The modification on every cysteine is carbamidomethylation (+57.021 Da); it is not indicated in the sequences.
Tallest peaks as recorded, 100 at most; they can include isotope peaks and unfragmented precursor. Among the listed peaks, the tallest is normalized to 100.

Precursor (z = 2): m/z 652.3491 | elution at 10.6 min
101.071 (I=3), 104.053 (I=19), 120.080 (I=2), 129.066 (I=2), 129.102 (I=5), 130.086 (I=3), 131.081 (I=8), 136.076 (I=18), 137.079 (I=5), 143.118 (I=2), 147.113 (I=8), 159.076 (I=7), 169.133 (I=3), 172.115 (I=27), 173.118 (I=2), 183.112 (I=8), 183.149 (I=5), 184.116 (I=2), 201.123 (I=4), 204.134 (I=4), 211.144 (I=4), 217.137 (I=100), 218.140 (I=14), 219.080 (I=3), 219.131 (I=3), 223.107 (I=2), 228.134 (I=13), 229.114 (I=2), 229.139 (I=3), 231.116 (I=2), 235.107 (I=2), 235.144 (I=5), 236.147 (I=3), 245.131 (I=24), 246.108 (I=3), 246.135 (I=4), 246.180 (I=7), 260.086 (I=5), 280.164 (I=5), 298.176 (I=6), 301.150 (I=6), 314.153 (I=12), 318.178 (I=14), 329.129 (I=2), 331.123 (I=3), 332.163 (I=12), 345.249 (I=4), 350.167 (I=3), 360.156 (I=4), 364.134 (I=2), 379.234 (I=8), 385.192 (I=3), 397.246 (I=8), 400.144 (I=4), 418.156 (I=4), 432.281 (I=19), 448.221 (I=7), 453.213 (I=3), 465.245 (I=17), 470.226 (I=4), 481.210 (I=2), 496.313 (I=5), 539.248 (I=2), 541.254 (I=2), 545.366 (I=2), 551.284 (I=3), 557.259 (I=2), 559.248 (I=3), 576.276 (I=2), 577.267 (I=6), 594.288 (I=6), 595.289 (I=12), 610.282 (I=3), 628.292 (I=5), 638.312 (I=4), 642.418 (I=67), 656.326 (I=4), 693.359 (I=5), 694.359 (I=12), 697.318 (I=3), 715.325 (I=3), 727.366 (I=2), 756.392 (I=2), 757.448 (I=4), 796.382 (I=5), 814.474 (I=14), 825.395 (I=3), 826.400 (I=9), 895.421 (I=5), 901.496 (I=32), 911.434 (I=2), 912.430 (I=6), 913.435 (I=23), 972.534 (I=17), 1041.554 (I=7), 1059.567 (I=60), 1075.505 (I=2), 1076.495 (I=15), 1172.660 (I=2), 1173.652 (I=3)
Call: MLSASGDPISVVK (0.99)
Mods: none; Chemical formula: C56H98N14O19S; Matched intensity: 59%; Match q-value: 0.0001; Precursor neutral mass: 1302.684 Da
Assignments: Imm-M at 104.05 | y1-H2O at 129.10 | y1-NH3 at 130.09 | internal SA-CO at 131.08 | y1 at 147.11 | internal SA at 159.08 | internal LS-H2O at 183.11 | internal PI-CO at 183.15 | internal LS-H2O isotope at 184.12 | internal LS at 201.12 | internal PI at 211.14 | a2 at 217.14 | a2 isotope at 218.14 | b2 at 245.13 | internal SAS at 246.11 | b2 isotope at 246.14 | y2 at 246.18 | internal SGD at 260.09 | internal PIS-H2O at 280.16 | internal PIS at 298.18 | b3-H2O at 314.15 | internal ASGD at 331.12 | b3 at 332.16 | y3 at 345.25 | b4-H2O at 385.19 | internal PISV at 397.25 | y4 at 432.28 | internal PISVV at 496.31 | y5 at 545.37 | y6 at 642.42 | y7 at 757.45 | y9 at 901.50 | y10 at 972.53 | y11-H2O at 1041.55 | y11 at 1059.57 | y12 at 1172.66

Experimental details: For digestion, trypsin was used. MS used: Orbitrap Fusion Lumos.